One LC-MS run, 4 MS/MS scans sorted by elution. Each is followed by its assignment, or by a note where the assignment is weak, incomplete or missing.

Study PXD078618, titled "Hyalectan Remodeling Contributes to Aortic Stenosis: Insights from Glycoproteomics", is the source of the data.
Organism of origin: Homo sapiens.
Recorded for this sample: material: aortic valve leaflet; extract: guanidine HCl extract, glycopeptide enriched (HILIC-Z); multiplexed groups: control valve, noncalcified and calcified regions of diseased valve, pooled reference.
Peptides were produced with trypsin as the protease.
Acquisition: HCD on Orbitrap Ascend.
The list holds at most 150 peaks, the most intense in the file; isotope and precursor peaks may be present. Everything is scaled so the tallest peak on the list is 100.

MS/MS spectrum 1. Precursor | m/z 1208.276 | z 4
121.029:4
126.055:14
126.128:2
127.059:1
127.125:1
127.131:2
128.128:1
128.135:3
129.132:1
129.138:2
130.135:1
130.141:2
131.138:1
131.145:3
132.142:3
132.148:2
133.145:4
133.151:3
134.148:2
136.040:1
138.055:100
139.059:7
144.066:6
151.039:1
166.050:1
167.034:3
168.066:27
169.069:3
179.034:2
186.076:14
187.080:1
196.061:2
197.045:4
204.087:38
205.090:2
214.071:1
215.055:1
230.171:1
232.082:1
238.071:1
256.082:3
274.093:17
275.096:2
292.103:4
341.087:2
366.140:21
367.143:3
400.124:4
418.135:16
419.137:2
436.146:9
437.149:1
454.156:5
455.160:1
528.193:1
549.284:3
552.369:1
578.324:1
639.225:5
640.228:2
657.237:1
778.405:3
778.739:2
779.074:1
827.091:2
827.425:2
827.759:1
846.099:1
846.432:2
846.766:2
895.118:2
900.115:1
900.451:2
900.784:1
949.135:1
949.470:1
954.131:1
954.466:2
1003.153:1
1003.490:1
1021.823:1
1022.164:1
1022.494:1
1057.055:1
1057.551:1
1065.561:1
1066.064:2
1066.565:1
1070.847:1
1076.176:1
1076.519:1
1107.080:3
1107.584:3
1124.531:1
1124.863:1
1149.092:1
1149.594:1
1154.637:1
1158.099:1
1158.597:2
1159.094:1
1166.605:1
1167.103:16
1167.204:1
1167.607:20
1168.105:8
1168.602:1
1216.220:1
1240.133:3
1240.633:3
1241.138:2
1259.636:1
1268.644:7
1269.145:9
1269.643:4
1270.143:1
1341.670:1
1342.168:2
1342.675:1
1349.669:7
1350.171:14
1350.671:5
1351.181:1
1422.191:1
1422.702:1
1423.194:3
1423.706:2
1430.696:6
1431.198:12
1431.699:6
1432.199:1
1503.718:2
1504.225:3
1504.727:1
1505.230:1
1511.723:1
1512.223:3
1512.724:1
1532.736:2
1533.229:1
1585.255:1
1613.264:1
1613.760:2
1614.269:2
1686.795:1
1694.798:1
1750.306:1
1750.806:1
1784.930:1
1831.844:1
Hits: unknown

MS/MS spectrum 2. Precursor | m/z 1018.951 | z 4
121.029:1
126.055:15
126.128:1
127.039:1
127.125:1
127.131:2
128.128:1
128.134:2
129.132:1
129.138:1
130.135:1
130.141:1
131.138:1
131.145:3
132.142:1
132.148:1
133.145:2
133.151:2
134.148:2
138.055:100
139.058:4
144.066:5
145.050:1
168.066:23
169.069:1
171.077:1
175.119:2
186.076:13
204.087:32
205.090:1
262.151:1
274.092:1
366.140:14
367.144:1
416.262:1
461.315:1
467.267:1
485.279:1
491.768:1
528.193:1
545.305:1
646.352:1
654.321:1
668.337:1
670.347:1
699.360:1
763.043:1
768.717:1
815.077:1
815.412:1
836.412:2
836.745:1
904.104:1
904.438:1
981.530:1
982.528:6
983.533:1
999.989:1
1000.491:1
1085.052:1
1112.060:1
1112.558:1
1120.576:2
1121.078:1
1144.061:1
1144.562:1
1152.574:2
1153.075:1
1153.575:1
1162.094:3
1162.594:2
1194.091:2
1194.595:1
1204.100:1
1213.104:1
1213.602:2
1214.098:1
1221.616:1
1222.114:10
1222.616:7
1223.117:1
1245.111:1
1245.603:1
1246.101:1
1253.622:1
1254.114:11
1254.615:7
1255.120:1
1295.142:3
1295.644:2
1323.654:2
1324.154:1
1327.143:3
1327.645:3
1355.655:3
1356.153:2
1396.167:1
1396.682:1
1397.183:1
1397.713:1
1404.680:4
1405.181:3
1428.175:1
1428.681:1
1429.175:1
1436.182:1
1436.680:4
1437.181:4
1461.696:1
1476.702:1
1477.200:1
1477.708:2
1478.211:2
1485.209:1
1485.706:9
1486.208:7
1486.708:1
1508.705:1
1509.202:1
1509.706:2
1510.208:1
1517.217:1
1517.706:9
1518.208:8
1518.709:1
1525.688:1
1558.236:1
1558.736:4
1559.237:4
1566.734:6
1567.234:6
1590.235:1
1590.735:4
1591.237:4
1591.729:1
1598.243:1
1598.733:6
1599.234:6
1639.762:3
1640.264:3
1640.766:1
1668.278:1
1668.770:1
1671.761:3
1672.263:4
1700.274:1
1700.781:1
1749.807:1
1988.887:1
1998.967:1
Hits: none found

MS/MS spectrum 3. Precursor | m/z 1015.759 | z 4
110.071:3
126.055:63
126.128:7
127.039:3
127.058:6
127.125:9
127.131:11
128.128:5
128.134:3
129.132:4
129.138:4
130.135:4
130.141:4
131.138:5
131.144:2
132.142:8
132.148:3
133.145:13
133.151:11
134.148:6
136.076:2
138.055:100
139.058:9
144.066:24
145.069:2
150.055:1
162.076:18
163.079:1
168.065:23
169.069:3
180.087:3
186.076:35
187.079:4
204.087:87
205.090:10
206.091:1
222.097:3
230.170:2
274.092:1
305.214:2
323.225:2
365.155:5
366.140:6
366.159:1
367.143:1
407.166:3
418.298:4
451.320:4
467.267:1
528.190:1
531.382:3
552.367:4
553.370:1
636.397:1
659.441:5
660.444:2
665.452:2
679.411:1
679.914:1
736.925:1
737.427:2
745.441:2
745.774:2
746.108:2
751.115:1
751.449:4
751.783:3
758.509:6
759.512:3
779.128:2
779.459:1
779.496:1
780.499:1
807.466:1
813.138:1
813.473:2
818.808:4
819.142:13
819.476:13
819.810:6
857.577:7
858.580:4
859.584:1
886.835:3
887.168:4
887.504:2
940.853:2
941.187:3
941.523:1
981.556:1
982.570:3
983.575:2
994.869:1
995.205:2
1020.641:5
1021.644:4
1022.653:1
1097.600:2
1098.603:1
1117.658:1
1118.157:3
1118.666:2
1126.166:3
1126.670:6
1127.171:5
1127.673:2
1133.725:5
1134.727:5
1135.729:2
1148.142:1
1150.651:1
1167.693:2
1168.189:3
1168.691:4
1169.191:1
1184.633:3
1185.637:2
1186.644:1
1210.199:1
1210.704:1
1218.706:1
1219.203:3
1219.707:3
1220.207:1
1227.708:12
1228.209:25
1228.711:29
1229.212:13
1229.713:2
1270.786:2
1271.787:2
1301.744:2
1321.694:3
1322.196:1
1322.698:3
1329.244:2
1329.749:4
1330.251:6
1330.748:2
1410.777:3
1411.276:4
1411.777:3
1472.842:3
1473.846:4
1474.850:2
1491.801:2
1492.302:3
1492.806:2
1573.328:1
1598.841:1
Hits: none found

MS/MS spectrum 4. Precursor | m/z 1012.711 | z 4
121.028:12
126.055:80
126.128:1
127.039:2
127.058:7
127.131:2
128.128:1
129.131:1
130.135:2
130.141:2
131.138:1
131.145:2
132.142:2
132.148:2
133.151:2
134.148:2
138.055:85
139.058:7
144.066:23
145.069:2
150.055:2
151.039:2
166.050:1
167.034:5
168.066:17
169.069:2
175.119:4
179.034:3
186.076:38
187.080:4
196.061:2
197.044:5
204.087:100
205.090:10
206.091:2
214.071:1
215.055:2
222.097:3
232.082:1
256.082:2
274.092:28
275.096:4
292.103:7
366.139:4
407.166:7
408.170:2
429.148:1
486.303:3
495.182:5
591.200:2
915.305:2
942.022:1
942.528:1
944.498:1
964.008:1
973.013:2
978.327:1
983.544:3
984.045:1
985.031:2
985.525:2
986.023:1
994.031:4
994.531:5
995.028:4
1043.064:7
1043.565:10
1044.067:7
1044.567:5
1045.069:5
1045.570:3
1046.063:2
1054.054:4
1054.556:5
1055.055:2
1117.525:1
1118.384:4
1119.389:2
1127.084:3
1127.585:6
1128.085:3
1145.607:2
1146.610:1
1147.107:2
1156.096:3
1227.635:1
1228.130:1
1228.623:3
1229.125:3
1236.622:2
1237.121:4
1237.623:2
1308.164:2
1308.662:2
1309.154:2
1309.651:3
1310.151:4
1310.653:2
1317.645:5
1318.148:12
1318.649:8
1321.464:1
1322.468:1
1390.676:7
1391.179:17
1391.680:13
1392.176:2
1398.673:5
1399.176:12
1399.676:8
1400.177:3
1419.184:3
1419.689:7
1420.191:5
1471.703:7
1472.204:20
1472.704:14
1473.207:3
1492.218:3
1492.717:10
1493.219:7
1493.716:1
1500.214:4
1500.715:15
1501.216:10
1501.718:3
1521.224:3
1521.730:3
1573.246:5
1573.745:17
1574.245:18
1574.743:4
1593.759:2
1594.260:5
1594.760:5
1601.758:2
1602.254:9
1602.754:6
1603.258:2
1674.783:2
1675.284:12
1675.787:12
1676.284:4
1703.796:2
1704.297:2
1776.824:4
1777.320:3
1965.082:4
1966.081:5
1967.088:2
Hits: no confident match